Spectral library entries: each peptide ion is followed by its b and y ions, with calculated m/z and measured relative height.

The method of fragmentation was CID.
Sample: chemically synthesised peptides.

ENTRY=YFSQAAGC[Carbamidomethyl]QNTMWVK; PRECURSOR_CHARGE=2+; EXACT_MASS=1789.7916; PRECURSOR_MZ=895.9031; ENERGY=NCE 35
mass/charge | Intensity | label
311.139 | 5 | b2
398.171 | 3 | b3
432.261 | 33 | y3
526.230 | 6 | b4
562.255 | 4 | y9++
563.301 | 12 | y4
597.267 | 16 | b5
633.292 | 14 | y11++
664.349 | 8 | y5
668.304 | 24 | b6
697.321 | 14 | y12++
725.325 | 7 | b7
740.837 | 54 | y13++
778.392 | 14 | y6
814.371 | 11 | y14++
885.356 | 4 | b8
906.450 | 9 | y7
1013.415 | 5 | b9
1066.481 | 15 | y8
1123.502 | 100 | y9
1127.458 | 7 | b10
1194.539 | 65 | y10
1228.505 | 10 | b11
1265.577 | 28 | y11
1359.546 | 15 | b12
1393.635 | 5 | y12
1480.667 | 6 | y13
1545.625 | 10 | b13
1627.736 | 5 | y14
1644.693 | 11 | b14

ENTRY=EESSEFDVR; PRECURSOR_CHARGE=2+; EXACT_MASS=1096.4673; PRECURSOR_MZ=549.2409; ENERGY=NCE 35
mass/charge | Intensity | label
175.119 | 12 | y1
259.092 | 5 | b2
274.187 | 30 | y2
333.166 | 1 | y5++
346.124 | 1 | b3
376.682 | 1 | y6++
389.214 | 52 | y3
420.198 | 21 | y7++
433.157 | 1 | b4
536.283 | 100 | y4
562.199 | 2 | b5
665.325 | 34 | y5
709.268 | 1 | b6
752.357 | 15 | y6
824.294 | 7 | b7
839.389 | 21 | y7
923.363 | 1 | b8
968.432 | 1 | y8

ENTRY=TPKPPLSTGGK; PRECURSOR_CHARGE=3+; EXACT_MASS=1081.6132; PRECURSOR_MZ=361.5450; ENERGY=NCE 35
mass/charge | Intensity | label
131.081 | 1 | y3++
147.113 | 2 | y1
164.105 | 1 | b3++
181.605 | 6 | y4++
199.108 | 4 | b2
204.134 | 3 | y2
212.631 | 1 | b4++
225.121 | 10 | y5++
261.156 | 92 | y3
261.158 | 92 | b5++
281.663 | 1 | y6++
317.700 | 45 | b6++
327.203 | 2 | b3
330.190 | 2 | y7++
361.216 | 1 | b7++
362.203 | 1 | y4
378.716 | 4 | y8++
411.740 | 2 | b8++
424.255 | 5 | b4
440.250 | 1 | b9++
442.764 | 21 | y9++
449.235 | 100 | y5
468.761 | 1 | b10++
491.290 | 25 | y10++
521.308 | 3 | b5
562.320 | 4 | y6
634.392 | 8 | b6
659.372 | 1 | y7
721.424 | 2 | b7
756.425 | 3 | y8

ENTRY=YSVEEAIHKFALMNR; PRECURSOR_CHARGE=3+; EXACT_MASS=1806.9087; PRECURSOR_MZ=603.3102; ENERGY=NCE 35
mass/charge | Intensity | label
175.119 | 2 | y1
210.605 | 1 | y3++
251.103 | 9 | b2
267.147 | 1 | y4++
289.162 | 1 | y2
350.171 | 2 | b3
376.200 | 4 | y6++
420.202 | 6 | y3
440.247 | 8 | y7++
465.222 | 3 | b8++
479.214 | 3 | b4
508.777 | 10 | y8++
529.269 | 10 | b9++
533.286 | 13 | y4
565.319 | 12 | y9++
604.324 | 1 | y5
608.256 | 1 | b5
638.322 | 9 | b11++
665.358 | 24 | y11++
679.293 | 4 | b6
694.864 | 4 | b12++
729.880 | 60 | y12++
751.392 | 17 | y6
760.384 | 4 | b13++
779.414 | 100 | y13++
792.377 | 8 | b7
817.406 | 4 | b14++
822.930 | 52 | y14++
879.487 | 4 | y7
929.436 | 4 | b8
1016.546 | 2 | y8
1057.531 | 1 | b9
1129.630 | 1 | y9
1200.667 | 1 | y10

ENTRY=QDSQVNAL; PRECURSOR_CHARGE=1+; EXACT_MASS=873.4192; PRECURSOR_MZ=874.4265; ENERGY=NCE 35
mass/charge | Intensity | label
244.093 | 1 | b2
317.182 | 1 | y3
331.125 | 9 | b3
416.250 | 3 | y4
459.183 | 13 | b4
544.309 | 9 | y5
558.252 | 41 | b5
631.341 | 15 | y6
672.295 | 33 | b6
743.332 | 100 | b7
746.368 | 1 | y7

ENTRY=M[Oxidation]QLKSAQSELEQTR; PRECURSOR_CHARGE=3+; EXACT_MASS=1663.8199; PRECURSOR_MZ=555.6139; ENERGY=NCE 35
mass/charge | Intensity | label
175.119 | 3 | y1
259.144 | 3 | b4++
267.138 | 1 | y4++
276.101 | 28 | b2
276.167 | 28 | y2
323.680 | 16 | y5++
338.178 | 2 | b6++
388.201 | 3 | y6++
389.185 | 15 | b3
402.208 | 23 | b7++
404.225 | 40 | y3
431.717 | 18 | y7++
445.724 | 13 | b8++
495.746 | 12 | y8++
510.245 | 82 | b9++
517.280 | 7 | b4
531.265 | 3 | y9++
533.268 | 100 | y4
566.787 | 32 | b10++
574.781 | 2 | y10++
604.312 | 4 | b5
631.308 | 22 | b11++
638.828 | 20 | y11++
646.352 | 93 | y5
675.349 | 10 | b6
695.338 | 66 | b12++
695.370 | 66 | y12++
745.861 | 5 | b13++
759.400 | 7 | y13++
775.394 | 21 | y6
803.408 | 23 | b7
862.427 | 44 | y7
890.440 | 6 | b8
990.485 | 1 | y8
1019.483 | 11 | b9
1132.567 | 3 | b10
1148.554 | 1 | y10
1261.609 | 1 | b11

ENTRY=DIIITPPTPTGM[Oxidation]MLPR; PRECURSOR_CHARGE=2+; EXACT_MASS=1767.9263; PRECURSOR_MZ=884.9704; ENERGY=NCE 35
mass/charge | Intensity | label
272.172 | 1 | y2
342.202 | 7 | b3
385.256 | 1 | y3
455.286 | 7 | b4
459.730 | 1 | y8++
510.254 | 2 | y9++
516.296 | 1 | y4
556.334 | 23 | b5
558.781 | 1 | y10++
607.307 | 100 | y11++
653.387 | 2 | b6
657.831 | 19 | y12++
663.332 | 2 | y5
714.373 | 6 | y13++
720.353 | 3 | y6
750.440 | 5 | b7
770.915 | 7 | y14++
821.401 | 3 | y7
827.457 | 9 | y15++
851.487 | 7 | b8
918.454 | 7 | y8
948.540 | 1 | b9
1019.501 | 2 | y9
1049.588 | 1 | b10
1106.609 | 1 | b11
1116.554 | 5 | y10
1213.607 | 86 | y11
1253.645 | 1 | b12
1314.654 | 17 | y12
1384.685 | 1 | b13
1427.739 | 2 | y13
1497.769 | 2 | b14
1540.823 | 1 | y14
1594.822 | 1 | b15

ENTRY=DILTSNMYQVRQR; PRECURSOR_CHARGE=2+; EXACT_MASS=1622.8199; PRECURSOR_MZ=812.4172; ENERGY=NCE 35
mass/charge | Intensity | label
229.118 | 1 | b2
303.178 | 3 | y2
342.202 | 1 | b3
425.238 | 2 | y6++
443.250 | 3 | b4
459.279 | 1 | y3
490.758 | 1 | y7++
530.282 | 1 | b5
547.780 | 2 | y8++
558.347 | 1 | y4
591.296 | 3 | y9++
641.820 | 4 | y10++
644.325 | 1 | b6
661.332 | 1 | b11++
686.406 | 1 | y5
698.362 | 5 | y11++
725.361 | 1 | b12++
754.904 | 100 | y12++
775.365 | 3 | b7
849.469 | 1 | y6
938.429 | 1 | b8
980.509 | 1 | y7
1066.487 | 1 | b9
1094.552 | 1 | y8
1165.556 | 5 | b10
1181.584 | 1 | y9
1282.632 | 1 | y10
1321.657 | 3 | b11
1449.715 | 4 | b12

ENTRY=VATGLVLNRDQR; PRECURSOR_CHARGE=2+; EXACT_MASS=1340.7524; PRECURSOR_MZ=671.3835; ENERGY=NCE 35
mass/charge | Intensity | label
272.160 | 1 | b3
303.178 | 54 | y2
329.182 | 1 | b4
401.220 | 1 | y6++
418.204 | 1 | y3
442.266 | 1 | b5
450.754 | 1 | y7++
507.296 | 1 | y8++
520.298 | 1 | b10++
535.807 | 1 | y9++
541.334 | 4 | b6
574.306 | 1 | y4
584.328 | 1 | b11++
586.331 | 2 | y10++
621.849 | 1 | y11++
654.419 | 3 | b7
688.349 | 1 | y5
768.461 | 1 | b8
801.433 | 1 | y6
900.501 | 1 | y7
924.562 | 1 | b9
1013.585 | 1 | y8
1039.589 | 100 | b10
1070.607 | 1 | y9
1167.648 | 2 | b11
1171.654 | 1 | y10

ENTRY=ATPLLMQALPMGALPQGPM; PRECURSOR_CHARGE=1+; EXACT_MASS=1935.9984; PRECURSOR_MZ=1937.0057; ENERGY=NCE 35
mass/charge | Intensity | label
627.353 | 1 | b6
642.328 | 3 | y6
713.365 | 1 | y7
755.412 | 1 | b7
770.387 | 1 | y8
826.449 | 4 | b8
901.427 | 1 | y9
939.533 | 19 | b9
998.480 | 82 | y10
1036.586 | 1 | b10
1111.564 | 13 | y11
1167.626 | 6 | b11
1182.601 | 4 | y12
1224.648 | 5 | b12
1295.685 | 23 | b13
1310.660 | 3 | y13
1408.769 | 100 | b14
1441.700 | 2 | y14
1505.822 | 1 | b15
1554.784 | 2 | y15
1633.880 | 15 | b16
1667.868 | 1 | y16
1690.902 | 16 | b17
1764.921 | 12 | y17
1787.955 | 4 | b18
1865.969 | 1 | y18

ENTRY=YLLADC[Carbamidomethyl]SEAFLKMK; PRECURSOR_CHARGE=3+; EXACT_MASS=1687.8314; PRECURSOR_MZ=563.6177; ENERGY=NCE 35
mass/charge | Intensity | label
203.628 | 1 | y3++
260.170 | 1 | y4++
277.155 | 10 | b2
278.153 | 2 | y2
333.704 | 1 | y5++
369.223 | 1 | y6++
390.239 | 2 | b3
406.248 | 1 | y3
461.276 | 1 | b4
477.260 | 1 | y8++
519.332 | 2 | y4
557.275 | 6 | y9++
576.303 | 1 | b5
614.789 | 3 | y10++
650.307 | 17 | y11++
666.401 | 1 | y5
706.849 | 100 | y12++
736.333 | 1 | b6
737.438 | 1 | y6
763.391 | 5 | y13++
771.870 | 1 | b13++
823.365 | 1 | b7
866.480 | 1 | y7
952.408 | 1 | b8
953.512 | 1 | y8
1113.543 | 1 | y9
1228.570 | 1 | y10
1283.598 | 1 | b11
1299.607 | 1 | y11
1412.691 | 1 | y12
1525.775 | 1 | y13

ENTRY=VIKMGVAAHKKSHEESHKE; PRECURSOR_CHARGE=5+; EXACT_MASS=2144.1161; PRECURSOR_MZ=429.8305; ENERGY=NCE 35
mass/charge | Intensity | label
138.410 | 1 | y3+++
148.060 | 6 | y1
167.420 | 1 | y4+++
171.131 | 1 | b3++
207.111 | 1 | y3++
210.434 | 1 | y5+++
213.160 | 21 | b2
236.651 | 2 | b4++
250.627 | 10 | y4++
253.449 | 1 | y6+++
265.162 | 1 | b5++
276.155 | 16 | y2
299.135 | 2 | y7+++
303.178 | 4 | b9+++
314.696 | 10 | b6++
315.148 | 10 | y5++
328.146 | 3 | y8+++
341.255 | 3 | b3
345.876 | 4 | b10+++
370.844 | 26 | y9+++
385.733 | 3 | b8++
388.574 | 19 | b11+++
413.214 | 14 | y3
413.542 | 14 | y10+++
417.585 | 9 | b12+++
454.263 | 10 | b9++
459.229 | 24 | y11+++
472.295 | 13 | b4
482.908 | 29 | y12+++
491.715 | 13 | y8++
506.285 | 100 | b14+++
506.587 | 100 | y13+++
518.310 | 5 | b10++
529.317 | 18 | b5
539.609 | 26 | y14+++
549.300 | 28 | b15+++
555.762 | 14 | y9++
578.310 | 2 | b16+++
582.358 | 3 | b11++
619.810 | 14 | y10++
625.874 | 1 | b12++
628.385 | 5 | b6
629.289 | 10 | y5
644.995 | 48 | y17+++
666.695 | 1 | b18+++
682.690 | 1 | y18+++
688.339 | 6 | y11++
694.403 | 1 | b13++
699.422 | 2 | b7
723.858 | 3 | y12++
758.332 | 4 | y6
759.376 | 6 | y13++
770.459 | 1 | b8
823.446 | 1 | b15++
837.421 | 4 | y15++
895.390 | 1 | y7
902.942 | 1 | y16++
907.518 | 1 | b9
935.491 | 1 | b17++
982.422 | 1 | y8
1035.613 | 1 | b10
1110.517 | 1 | y9